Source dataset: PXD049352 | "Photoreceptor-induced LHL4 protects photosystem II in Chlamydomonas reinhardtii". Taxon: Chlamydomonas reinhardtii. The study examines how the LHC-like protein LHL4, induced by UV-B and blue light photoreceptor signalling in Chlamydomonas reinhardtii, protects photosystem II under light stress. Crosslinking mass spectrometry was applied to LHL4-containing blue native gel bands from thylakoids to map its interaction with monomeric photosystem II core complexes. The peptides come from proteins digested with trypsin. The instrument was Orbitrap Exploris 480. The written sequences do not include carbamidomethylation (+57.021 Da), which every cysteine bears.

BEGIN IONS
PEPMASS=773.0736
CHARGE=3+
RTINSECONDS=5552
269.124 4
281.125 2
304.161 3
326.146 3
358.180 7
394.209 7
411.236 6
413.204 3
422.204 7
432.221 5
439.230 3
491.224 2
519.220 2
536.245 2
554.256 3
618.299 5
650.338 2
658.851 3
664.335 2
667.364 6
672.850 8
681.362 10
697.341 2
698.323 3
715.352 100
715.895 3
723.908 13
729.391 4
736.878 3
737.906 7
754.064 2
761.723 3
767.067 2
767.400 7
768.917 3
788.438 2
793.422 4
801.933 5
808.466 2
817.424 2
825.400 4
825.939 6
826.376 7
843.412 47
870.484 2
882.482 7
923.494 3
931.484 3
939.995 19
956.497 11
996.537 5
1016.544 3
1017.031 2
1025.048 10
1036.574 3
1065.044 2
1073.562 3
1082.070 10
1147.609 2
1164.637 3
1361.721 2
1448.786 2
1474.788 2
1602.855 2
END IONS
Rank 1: GPNGLDLNKLKND[-18.0106]IQPWQER
Assignment confidence: fair, 80%
Could also be: something else (speculative, 20%)
Identified fragments: b3 at 269.124, y2 at 304.161, b4 at 326.146, y5^2 at 358.180, a5 at 411.236, y6-H2O^2 at 413.204, y3 at 432.221, b5 at 439.230, b6-H2O at 536.245, b6 at 554.256, y4 at 618.299, b13-NH3^2 at 672.850, b13^2 at 681.362, y5-H2O at 697.341, y5-NH3 at 698.323, y5 at 715.352, b14-NH3^2 at 729.391, b14^2 at 737.906, y19^3 at 754.064, precursor-H2O^3 at 767.067, precursor-NH3^3 at 767.400, y12^2 at 768.917, b15-NH3^2 at 793.422, b15^2 at 801.933, y13-NH3^2 at 817.424, y6-H2O at 825.400, y13^2 at 825.939, y6-NH3 at 826.376, y6 at 843.412, y14^2 at 882.482, y15-NH3^2 at 931.484, y15^2 at 939.995, y7 at 956.497, y16^2 at 996.537, y17-NH3^2 at 1016.544, y17^2 at 1025.048, y18-NH3^2 at 1073.562, y18^2 at 1082.070, b13 at 1361.721, b15 at 1602.855